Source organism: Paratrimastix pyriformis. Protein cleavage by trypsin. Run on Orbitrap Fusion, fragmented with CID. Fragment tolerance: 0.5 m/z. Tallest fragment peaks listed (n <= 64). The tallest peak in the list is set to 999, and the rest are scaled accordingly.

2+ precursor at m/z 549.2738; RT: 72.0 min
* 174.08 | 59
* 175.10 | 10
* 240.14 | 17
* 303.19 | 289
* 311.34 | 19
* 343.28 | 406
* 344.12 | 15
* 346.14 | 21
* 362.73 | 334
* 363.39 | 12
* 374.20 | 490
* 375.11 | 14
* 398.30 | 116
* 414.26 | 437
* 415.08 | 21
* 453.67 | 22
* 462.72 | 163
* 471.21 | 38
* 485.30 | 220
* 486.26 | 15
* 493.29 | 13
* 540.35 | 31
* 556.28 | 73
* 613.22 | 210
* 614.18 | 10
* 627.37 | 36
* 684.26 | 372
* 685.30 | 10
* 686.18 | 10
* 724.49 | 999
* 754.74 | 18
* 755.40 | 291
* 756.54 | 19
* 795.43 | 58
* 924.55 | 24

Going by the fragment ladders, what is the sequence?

The precursor sits at m/z 549.2738 with charge 2+, so the neutral mass is 1096.533 Da.

y ladder from the C-terminus, baseline water + proton = 19.018:
y? 343.28: +324.26 = a gap, not read here
y? 414.26: +70.98 = A
y? 485.30: +71.04 = A
y? 556.28: +70.98 = A
y? 627.37: +71.09 = A
y? 724.49: +97.12 = P
y? 795.43: +70.94 = A
y? 924.55: +129.12 = E
MH+ - last y ion: 172.99 = a gap, not read here

b ladder, read from the N-terminal end, beginning with a proton (1.007):
b? 174.08: +173.07 = a gap, not read here
b? 303.19: +129.11 = E
b? 374.20: +71.01 = A
b? 471.21: +97.01 = P
b? 613.22: +142.01 = possibly A + A
b? 684.26: +71.04 = A
b? 755.40: +71.14 = A
Whole peptide (MH+, less water) minus the last b ion: 324.13 = a gap, not read here

Sequence with mass gaps: {173.07}EAPAAAA{324.26}.

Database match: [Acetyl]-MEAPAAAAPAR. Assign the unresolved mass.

173.07 Da is [Acetyl]-M, whose residues add up to 173.051.
324.26 Da is PAR, whose residues add up to 324.191.
Total: 1096.534 Da calculated, 1096.533 Da from the precursor.

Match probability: 99%
Annotation: 174.08 b1 | 303.19 b2 | 343.28 y3 | 346.14 a3 | 362.73 y8^2 | 374.20 b3 | 375.11 b3+i | 398.30 y9^2 | 414.26 y4 | 415.08 y4+i | 453.67 y10-H2O^2 | 462.72 y10^2 | 471.21 b4 | 485.30 y5 | 486.26 y5+i | 540.35 p-H2O^2 | 556.28 y6 | 613.22 b6 | 614.18 b6+i | 627.37 y7 | 684.26 b7 | 685.30 b7+i | 724.49 y8 | 755.40 b8 | 756.54 b8+i | 795.43 y9 | 924.55 y10